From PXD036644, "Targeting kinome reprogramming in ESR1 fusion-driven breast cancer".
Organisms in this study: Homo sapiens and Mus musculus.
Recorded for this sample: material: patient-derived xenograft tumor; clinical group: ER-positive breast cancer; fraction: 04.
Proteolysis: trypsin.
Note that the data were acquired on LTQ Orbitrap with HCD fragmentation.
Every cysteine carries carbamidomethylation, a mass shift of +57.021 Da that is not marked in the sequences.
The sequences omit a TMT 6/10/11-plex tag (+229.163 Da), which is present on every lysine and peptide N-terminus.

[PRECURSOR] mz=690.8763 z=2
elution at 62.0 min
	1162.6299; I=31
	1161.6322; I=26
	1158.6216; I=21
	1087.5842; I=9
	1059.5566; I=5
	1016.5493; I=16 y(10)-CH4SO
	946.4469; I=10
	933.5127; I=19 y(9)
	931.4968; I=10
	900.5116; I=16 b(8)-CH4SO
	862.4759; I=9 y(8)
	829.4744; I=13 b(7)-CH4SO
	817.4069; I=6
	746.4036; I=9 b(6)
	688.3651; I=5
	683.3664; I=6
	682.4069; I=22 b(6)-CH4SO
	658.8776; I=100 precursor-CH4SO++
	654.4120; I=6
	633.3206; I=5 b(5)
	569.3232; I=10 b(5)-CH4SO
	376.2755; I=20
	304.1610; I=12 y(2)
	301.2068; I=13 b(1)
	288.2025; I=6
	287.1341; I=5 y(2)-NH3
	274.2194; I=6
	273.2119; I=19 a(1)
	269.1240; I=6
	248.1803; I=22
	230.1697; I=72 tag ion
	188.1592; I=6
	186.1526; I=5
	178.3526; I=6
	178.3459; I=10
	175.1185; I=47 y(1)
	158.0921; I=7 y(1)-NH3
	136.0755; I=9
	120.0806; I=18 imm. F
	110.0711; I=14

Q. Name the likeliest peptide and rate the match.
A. AM[Oxidation]AGGLFAIER
Certainty: 99%

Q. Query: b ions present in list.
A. b1, b5 and b6.

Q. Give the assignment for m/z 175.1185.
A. It is y(1) at m/z 175.1185: the last residue (R), charge 1+.